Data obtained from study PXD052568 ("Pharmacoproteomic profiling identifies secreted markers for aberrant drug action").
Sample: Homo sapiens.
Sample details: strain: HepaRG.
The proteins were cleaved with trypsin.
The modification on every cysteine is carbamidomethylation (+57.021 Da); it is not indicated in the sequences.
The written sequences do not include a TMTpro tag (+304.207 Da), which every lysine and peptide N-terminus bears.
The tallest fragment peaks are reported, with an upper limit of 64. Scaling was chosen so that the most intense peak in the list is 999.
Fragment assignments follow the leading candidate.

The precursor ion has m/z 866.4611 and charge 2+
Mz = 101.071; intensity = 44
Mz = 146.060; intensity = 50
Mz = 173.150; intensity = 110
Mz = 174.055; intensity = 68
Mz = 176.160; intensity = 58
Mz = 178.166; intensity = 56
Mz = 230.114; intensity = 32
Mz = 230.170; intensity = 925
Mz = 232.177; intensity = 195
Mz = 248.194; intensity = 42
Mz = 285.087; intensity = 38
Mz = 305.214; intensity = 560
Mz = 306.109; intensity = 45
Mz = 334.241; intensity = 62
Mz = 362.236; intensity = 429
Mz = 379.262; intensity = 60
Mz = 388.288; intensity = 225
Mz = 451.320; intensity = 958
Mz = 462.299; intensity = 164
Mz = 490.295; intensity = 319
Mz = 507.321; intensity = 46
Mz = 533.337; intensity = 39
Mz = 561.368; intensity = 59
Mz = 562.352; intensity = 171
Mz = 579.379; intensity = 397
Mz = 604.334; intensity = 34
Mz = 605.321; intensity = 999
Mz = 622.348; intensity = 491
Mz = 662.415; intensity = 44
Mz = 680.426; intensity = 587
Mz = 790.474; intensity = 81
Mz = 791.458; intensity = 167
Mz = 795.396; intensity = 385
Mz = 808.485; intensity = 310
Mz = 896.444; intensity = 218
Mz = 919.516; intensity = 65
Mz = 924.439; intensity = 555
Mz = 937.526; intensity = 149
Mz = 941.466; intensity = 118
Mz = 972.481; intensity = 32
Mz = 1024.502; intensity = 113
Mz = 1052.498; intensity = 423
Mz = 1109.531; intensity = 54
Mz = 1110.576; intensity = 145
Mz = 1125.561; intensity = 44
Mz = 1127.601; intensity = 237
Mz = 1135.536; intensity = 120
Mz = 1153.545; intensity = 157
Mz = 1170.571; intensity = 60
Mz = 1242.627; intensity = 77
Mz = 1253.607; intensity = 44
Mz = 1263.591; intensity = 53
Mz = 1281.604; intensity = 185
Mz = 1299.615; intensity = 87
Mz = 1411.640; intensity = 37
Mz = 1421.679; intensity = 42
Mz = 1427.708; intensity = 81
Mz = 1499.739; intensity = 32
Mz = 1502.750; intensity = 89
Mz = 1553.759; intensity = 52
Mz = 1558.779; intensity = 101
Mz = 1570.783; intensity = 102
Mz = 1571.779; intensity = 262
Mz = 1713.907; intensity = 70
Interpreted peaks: 451.32 = y1 | 579.38 = y2 | 680.43 = y3 | 808.49 = y4 | 937.53 = y5 | 1127.60 = y6 | 1242.63 = y7 | 362.24 = b1 | 490.30 = b2 | 605.32 = b3 | 795.40 = b4 | 924.44 = b5 | 1052.50 = b6 | 1153.55 = b7 | 1281.60 = b8 | 561.37 = y2-H2O | 562.35 = y2-NH3 | 662.42 = y3-H2O | 790.47 = y4-H2O | 791.46 = y4-NH3 | 919.52 = y5-H2O | 1110.58 = y6-NH3 | 1135.54 = b7-H2O | 1263.59 = b8-H2O | 334.24 = a1 | 462.30 = a2 | 896.44 = a5 | 1024.50 = a6 | 1253.61 = a8 | 230.11 = int QT | 306.11 = int DW[+3.9949] | 101.07 = Q immonium | 305.21 = cleaved tag
Suggested sequence: GQDW[+3.9949]EQTQK
Confidence: fairly confident
Precursor error: -0.5 ppm
Backbone bonds with an ion: 8 of 8